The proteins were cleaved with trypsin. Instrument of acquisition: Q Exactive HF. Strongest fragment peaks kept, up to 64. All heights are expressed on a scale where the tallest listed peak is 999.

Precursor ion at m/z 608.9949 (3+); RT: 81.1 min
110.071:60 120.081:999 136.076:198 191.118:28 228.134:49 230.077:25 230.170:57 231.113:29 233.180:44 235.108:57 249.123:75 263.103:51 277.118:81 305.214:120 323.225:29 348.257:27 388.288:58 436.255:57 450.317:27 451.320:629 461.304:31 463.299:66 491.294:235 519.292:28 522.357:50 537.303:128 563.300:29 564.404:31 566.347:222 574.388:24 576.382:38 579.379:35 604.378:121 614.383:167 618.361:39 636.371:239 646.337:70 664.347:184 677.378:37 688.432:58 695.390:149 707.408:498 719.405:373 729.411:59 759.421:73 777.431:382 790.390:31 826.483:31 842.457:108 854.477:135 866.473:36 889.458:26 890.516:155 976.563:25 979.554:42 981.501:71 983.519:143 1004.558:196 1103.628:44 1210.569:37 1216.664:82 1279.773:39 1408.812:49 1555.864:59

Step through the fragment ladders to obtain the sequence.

With m/z 608.9949 and charge 3+, the precursor has a neutral mass of 1823.963 Da.

From a start of water plus a proton (19.018), the y ions read from the C-terminal end:
y1 451.320: +432.302 = K(+304.21)
y2 566.347: +115.027 = D
y3 695.390: +129.043 = E
y4 842.457: +147.067 = F
Final y -> MH+: 982.51 = unidentified residues

From a start of one proton (1.007), the b ions read from the N-terminal end:
b1 436.255: +435.248 = M with the terminal +304.21
b2 537.303: +101.048 = T
b3 636.371: +99.068 = V
b4 707.408: +71.037 = A
b5 854.477: +147.069 = F
b6 983.519: +129.042 = E

The assignment is (+304.21)-MTVAFEFEDK(+304.21), and calculation gives its mass as 1823.962 Da.

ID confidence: secure, 99%
Peak annotations: [(120.081, "imm F"), (249.123, "int FE-CO"), (277.118, "int FE"), (305.214, "intact tag"), (436.255, "b1"), (451.320, "y1"), (519.292, "b2-H2O"), (537.303, "b2"), (566.347, "y2"), (618.361, "b3-H2O"), (636.371, "b3"), (677.378, "y3-H2O"), (695.390, "y3"), (707.408, "b4"), (826.483, "a5"), (842.457, "y4"), (854.477, "b5"), (983.519, "b6")]